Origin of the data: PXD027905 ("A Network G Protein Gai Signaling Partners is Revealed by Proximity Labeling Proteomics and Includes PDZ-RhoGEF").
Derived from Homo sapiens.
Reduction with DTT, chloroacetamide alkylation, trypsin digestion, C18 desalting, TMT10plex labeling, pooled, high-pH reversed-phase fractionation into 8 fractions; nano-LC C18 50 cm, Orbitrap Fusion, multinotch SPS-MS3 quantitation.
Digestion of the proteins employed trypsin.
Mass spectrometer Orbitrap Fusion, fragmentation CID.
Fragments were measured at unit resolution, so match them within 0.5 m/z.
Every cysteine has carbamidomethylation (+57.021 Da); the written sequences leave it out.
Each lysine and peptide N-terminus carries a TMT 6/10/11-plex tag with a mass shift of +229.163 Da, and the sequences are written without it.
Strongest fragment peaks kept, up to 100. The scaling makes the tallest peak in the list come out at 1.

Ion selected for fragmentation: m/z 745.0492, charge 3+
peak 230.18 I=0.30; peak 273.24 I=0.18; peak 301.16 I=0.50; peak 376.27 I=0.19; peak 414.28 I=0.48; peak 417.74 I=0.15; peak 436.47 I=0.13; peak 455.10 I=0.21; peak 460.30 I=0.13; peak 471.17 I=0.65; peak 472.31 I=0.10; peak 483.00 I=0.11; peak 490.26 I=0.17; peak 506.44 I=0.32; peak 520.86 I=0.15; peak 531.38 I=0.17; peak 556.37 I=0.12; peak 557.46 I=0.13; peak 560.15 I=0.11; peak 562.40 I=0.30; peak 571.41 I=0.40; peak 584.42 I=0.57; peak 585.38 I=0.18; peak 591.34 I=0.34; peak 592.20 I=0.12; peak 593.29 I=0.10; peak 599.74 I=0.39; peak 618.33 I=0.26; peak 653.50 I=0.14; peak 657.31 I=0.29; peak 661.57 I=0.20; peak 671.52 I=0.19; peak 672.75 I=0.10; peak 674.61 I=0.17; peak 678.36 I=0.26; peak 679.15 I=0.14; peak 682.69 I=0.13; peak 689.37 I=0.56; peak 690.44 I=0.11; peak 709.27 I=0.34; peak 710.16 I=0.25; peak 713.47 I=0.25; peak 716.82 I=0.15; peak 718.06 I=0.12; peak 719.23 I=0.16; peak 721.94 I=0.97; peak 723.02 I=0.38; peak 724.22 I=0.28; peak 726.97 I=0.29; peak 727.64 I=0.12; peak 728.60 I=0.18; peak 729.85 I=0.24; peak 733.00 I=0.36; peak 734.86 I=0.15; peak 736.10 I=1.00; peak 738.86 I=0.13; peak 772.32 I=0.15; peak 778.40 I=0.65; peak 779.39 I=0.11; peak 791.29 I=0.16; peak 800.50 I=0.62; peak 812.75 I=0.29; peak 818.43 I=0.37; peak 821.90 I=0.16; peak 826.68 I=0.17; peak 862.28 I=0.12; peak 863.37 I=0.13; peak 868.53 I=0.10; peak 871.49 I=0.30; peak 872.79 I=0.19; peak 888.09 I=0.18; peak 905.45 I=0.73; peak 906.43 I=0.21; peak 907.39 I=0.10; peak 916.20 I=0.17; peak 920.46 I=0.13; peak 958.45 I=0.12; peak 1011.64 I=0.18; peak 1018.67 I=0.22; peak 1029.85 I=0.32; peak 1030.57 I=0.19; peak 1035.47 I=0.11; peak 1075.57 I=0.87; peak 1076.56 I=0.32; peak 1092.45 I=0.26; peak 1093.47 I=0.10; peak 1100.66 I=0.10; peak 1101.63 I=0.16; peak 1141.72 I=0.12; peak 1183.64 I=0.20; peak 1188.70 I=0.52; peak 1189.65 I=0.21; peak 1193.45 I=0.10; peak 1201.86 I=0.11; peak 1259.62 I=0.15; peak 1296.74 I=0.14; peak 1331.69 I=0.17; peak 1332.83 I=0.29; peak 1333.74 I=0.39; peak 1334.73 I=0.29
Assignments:
mz,ion
490.26,y4
591.34,y5
678.36,y6
791.29,y7
920.46,y8
1035.47,y9
1092.45,y10
1193.45,y11
726.97,y14++
520.86,b8++
1141.72,b9
571.41,b9++
599.74,b10++
657.31,b11++
721.94,b12++
778.40,b13++
821.90,b14++
872.79,b15++
916.20,b16++
1029.85,b18++
562.40,b9-H2O++
592.20,y5 13C
1093.47,y10 13C
Candidate sequences:
1. LHLSTAGMTGDELSTSEVR, probability 99%
Matched intensity: 24% | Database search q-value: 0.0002 | Observed mass: 2232.126 Da